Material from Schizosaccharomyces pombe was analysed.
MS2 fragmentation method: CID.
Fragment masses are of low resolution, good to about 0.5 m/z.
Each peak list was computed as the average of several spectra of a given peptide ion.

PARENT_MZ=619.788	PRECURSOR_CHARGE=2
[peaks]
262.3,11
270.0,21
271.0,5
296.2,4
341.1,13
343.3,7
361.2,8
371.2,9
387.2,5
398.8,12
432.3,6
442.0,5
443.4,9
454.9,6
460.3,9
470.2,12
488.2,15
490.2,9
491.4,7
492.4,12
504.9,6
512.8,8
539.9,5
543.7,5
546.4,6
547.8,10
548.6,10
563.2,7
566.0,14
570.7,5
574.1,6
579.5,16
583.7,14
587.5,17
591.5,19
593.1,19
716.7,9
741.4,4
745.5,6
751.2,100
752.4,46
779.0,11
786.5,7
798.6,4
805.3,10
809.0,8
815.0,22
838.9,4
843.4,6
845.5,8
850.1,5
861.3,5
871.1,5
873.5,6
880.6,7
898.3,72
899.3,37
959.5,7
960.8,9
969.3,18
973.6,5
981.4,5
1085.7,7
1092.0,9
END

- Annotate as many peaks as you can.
  262.3 = y2, 361.2 = y3, 490.2 = y4, 751.2 = y6, 898.3 = y7, 969.3 = y8, 591.5 = y10 2+, 270.0 = b3, 341.1 = b4, 488.2 = b5, 470.2 = b5-H2O, 861.3 = b8-NH3, 959.5 = b9-H2O, 899.3 = y7 M+1

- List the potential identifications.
  GPDAFFNEVDK
Confidence: 0.99

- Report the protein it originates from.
  Exportin-T (los1, O94258), residues 474 to 484.

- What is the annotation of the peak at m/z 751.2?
  The ion y6 gives the peak at m/z 751.2; it corresponds to the last 6 residues (FNEVDK), charge 1+.